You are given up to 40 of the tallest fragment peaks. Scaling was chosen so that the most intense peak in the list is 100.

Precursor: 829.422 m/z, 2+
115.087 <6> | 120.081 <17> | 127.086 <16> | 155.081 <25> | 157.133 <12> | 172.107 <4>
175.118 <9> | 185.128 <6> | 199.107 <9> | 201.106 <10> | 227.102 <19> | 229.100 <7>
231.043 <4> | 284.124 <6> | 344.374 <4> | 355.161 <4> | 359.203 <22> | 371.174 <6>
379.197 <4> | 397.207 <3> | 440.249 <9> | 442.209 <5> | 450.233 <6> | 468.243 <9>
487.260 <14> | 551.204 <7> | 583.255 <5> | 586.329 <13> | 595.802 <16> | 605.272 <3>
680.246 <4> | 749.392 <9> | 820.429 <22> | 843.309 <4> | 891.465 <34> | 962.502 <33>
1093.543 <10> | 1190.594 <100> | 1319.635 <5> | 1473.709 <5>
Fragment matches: 127.086 internal-GP-28 | 155.081 internal-GP | 157.133 a2 | 175.118 y1 | 185.128 b2 | 199.107 internal-PE-28 | 201.106 internal-PM-28 | 227.102 internal-PE | 229.100 internal-PM | 284.124 internal-GPE | 359.203 y3 | 371.174 internal-PMAA | 397.207 internal-LGPE | 440.249 a5 | 442.209 internal-PMAAA | 450.233 b5-18 | 468.243 b5 | 487.260 y4 | 586.329 y5 | 595.802 y11(2+) | 605.272 internal-PMAAAY | 749.392 y6 | 820.429 y7 | 891.465 y8 | 962.502 y9 | 1093.543 y10 | 1190.594 y11 | 1319.635 y12 | 1473.709 y14
Peptide matches:
#1 ALGPEPMAAAYVQPSR, probability 0.99
Molecular formula: C73H116N20O22S
Calculated mass: 1656.8294 Da
Explained intensity: 88%
Cleavages seen: 12 of 15
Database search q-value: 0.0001

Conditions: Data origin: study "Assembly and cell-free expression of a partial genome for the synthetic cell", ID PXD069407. A multicistronic plasmid carrying several genes relevant to a synthetic cell, forming a partial minimal genome, was expressed in the recombinant PURE cell-free system. Conditions of this sample: material: cell-free expression reaction (PURE system); time: 16 h at 37 °C; extract: tryptic digest. Proteins were digested with trypsin. Data were collected on Q Exactive.